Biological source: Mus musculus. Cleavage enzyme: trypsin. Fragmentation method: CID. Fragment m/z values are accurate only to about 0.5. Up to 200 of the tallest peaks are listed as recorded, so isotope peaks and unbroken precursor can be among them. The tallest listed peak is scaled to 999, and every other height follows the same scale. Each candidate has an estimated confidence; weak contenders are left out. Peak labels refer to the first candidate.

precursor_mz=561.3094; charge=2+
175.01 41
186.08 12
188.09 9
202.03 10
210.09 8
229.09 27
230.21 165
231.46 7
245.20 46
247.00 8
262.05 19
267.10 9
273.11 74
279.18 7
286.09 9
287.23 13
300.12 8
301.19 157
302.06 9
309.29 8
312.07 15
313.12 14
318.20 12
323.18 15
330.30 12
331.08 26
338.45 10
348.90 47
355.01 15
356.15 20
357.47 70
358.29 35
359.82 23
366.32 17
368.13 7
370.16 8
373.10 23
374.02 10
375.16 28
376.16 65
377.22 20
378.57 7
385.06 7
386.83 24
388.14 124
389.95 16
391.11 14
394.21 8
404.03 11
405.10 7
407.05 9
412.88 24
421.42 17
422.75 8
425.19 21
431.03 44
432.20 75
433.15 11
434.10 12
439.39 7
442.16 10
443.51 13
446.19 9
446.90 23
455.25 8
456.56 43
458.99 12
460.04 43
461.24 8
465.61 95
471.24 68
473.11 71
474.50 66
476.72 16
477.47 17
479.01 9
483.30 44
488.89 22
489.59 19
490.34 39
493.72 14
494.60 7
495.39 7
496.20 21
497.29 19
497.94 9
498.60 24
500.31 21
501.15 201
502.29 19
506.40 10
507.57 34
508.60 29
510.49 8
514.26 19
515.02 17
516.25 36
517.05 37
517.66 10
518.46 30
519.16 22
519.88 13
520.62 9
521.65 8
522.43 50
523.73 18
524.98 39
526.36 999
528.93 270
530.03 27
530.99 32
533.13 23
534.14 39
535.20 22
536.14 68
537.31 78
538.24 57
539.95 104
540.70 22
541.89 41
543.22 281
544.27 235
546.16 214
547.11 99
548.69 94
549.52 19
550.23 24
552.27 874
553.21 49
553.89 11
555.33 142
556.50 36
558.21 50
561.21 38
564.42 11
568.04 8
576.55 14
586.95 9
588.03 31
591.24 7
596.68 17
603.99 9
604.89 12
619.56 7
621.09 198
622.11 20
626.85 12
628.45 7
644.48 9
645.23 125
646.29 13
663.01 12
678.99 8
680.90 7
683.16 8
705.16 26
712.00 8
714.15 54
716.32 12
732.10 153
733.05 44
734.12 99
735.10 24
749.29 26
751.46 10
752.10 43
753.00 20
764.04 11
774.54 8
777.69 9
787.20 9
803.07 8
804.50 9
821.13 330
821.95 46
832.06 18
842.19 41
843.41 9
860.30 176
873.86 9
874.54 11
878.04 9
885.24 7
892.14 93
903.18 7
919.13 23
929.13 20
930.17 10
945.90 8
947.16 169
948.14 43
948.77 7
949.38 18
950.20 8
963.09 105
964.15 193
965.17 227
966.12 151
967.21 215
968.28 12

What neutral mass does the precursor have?
From (m/z − 1.00728) × 2 we get 1120.604 Da.

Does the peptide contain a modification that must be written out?
Yes; a TMT 6/10/11-plex tag on the N-terminus.

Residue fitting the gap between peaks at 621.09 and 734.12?
A difference of 113.03 is observed; it matches leucine or isoleucine (L/I), residue mass 113.08.

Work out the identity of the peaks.
y1 = 175.01, y6 = 621.09, y7 = 734.12, y8 = 821.13, b1 = 301.19, b2 = 388.14, b3 = 501.15, b4 = 558.21, b5 = 645.23, b6 = 732.10, b7 = 860.30, b8 = 947.16, y5-18 = 546.16, b6-18 = 714.15, b7-18 = 842.19, a1 = 273.11, a3 = 473.11, precursor-18^2 = 552.27, b3+i = 502.29, y5-18+i = 547.11, y6+i = 622.11, b5+i = 646.29, b6+i = 733.05, y7+i = 735.10, y8+i = 821.95, b8+i = 948.14

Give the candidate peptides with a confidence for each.
(tmt)-ASLGSSQSR
Estimated probability: 99%

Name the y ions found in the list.
y1, y6, y7 and y8.

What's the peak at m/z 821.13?
That's y8 at m/z 821.13, in other words the last 8 residues (SLGSSQSR), charge 1+.